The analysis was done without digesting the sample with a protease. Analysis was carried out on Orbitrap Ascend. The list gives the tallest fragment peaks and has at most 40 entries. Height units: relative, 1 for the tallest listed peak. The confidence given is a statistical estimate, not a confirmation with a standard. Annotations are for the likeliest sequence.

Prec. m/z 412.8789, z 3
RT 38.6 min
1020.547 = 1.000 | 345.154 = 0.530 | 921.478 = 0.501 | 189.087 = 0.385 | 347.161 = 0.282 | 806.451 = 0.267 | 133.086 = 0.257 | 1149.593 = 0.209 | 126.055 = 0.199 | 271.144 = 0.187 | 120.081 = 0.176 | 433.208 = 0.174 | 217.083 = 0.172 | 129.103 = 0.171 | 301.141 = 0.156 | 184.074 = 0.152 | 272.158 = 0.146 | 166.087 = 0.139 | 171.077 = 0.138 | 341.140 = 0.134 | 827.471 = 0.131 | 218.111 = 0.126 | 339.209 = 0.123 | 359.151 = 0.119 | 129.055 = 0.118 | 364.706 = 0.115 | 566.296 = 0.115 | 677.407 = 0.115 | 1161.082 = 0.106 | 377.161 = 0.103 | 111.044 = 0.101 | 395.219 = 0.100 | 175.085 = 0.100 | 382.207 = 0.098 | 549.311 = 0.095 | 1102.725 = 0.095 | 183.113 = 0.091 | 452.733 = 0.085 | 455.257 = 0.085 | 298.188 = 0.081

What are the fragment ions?
166.087 is y1 +F; 549.311 is y4 +RQV; 677.407 is y5 +K; 339.209 is y5++; 806.451 is y6 +E; 921.478 is y7 +D; 1020.547 is y8 +V; 1149.593 is y9 +E; 217.083 is b2 +SE; 395.219 is y6-NH3++; 452.733 is y7-NH3++; 566.296 is y9-H2O++; 189.087 is a2; 120.081 is imm(F)

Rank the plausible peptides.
{"SEVDEKRQVF": 0.99}

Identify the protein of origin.
Dystonin (DST, Q03001), residues 1220 to 1229.

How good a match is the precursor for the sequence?
Calculation gives m/z 412.8788, hence an error of +0.2 ppm.

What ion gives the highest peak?
m/z 1020.547 = y8; the last 8 residues (VDEKRQVF), charge 1+.